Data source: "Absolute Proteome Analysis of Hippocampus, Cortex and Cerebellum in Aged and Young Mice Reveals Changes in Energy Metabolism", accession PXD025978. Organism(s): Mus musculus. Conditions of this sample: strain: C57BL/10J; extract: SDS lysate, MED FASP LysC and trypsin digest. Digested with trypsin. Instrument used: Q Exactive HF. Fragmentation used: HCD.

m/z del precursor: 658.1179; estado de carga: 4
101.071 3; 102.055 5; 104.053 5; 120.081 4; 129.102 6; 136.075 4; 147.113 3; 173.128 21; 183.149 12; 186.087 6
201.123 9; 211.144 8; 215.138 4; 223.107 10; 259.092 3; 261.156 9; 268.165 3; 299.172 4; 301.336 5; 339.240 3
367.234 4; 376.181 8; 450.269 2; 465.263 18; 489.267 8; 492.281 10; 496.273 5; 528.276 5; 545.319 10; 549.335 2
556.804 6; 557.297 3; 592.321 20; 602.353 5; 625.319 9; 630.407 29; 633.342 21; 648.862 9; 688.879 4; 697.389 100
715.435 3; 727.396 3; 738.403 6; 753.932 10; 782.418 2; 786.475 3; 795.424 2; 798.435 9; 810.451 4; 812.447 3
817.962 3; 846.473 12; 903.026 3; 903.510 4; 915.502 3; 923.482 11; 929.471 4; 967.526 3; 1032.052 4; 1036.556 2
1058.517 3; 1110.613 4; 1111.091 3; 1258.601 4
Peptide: SLPLGVEELGQLPLAEGPCGRPLRK (99%)
Modified residues: none
Precursor error: +0.1 ppm
Backbone bonds with an ion: 12 of 24
Matched peaks: y13++ 697.389 | a2 173.128 | y11++ 592.321 | y13+++ 465.263 | internal LP-CO 183.149 | y16++ 846.473 | y9++ 492.281 | y14++ 753.932 | y12++ 648.862 | internal PLGVEE 625.319 | b2 201.123 | internal LP 211.144 | y1-H2O 129.102 | internal GQ 186.087 | y10++ 556.804 | imm. E 102.055 | internal PLGVE 496.273 | y13-NH3++ 688.879 | y19++ 1032.052 | internal LGQ 299.172 | internal PLGV 367.234 | y23+++ 810.451 | internal EE 259.092 | y1 147.113 | y15++ 817.962 | y18++ 967.526 | imm. Q 101.071 | internal PLG 268.165 | b6-H2O 549.335 | b5-H2O 450.269